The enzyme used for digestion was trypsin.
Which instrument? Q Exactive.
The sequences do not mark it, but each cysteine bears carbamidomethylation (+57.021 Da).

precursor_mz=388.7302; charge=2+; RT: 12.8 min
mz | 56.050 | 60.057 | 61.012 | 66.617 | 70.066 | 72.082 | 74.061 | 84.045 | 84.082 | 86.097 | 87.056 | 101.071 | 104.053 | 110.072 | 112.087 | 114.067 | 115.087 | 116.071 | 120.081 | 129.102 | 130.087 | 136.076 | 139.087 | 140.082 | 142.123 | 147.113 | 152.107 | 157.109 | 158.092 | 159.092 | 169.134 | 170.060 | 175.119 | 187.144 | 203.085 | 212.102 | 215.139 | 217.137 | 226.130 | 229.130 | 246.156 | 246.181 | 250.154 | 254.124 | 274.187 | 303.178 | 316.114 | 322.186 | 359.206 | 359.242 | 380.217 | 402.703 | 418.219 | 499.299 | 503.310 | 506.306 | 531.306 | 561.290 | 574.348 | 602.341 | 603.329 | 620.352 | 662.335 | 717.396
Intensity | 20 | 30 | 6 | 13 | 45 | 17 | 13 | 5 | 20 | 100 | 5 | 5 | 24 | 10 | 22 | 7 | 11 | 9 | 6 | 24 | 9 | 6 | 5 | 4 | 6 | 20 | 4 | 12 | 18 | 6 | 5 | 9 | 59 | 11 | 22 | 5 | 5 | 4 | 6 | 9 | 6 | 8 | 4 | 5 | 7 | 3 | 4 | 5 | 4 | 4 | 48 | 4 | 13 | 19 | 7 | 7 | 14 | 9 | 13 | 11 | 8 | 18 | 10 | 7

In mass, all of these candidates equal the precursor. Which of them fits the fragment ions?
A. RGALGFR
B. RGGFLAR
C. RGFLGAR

Choose B, RGGFLAR. b and y ions that find a matching peak: 4 for A, 8 for B and 6 for C.

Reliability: 99%
Explained peaks:
86.10 L/I immonium
112.09 R-NH3 immonium
120.08 F immonium
157.11 y1-H2O
158.09 y1-NH3
175.12 y1
229.13 y2-NH3
246.16 y2
254.12 b3-NH3
359.24 y3
380.22 precursor-NH3²⁺
418.22 b4
503.31 a5
506.31 y4
531.31 b5
574.35 a6
602.34 b6
603.33 y6-NH3
620.35 y6